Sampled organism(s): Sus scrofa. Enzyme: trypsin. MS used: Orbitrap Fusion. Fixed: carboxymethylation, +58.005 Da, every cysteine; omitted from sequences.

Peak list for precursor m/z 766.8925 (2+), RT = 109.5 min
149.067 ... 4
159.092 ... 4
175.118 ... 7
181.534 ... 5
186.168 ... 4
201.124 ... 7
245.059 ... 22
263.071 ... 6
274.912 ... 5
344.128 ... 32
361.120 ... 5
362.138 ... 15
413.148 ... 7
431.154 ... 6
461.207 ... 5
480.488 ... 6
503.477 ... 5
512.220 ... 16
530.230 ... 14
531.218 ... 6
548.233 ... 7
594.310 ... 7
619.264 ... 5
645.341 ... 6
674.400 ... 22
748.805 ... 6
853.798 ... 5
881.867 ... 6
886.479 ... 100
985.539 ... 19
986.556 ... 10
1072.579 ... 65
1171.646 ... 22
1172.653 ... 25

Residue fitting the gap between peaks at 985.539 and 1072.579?
A gap of 87.040 fits serine (S), residue mass 87.032.

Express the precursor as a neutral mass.
The expression (m/z − 1.00728) × 2 evaluates to 1531.770 Da.

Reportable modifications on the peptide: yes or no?
No, there is none to report.

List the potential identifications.
* CTVVSVPDSLLWR - almost certain

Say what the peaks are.
immonium W at 159.09, y1 at 175.12, internal-TV at 201.12, b2-H2O at 245.06, b2 at 263.07, b3-H2O at 344.13, b3 at 362.14, b4 at 461.21, b5-H2O at 530.23, b5 at 548.23, y5 at 674.40, y7 at 886.48, y8 at 985.54, y9 at 1072.58, y10 at 1171.65, y10 isotope at 1172.65

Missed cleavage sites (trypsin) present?
None were missed.

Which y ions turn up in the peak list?
y1, y5, y7, y8, y9 and y10.

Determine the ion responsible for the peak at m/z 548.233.
m/z 548.233 represents b5, namely the first 5 residues (CTVVS), charge 1+.

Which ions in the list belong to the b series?
b2, b3, b4 and b5.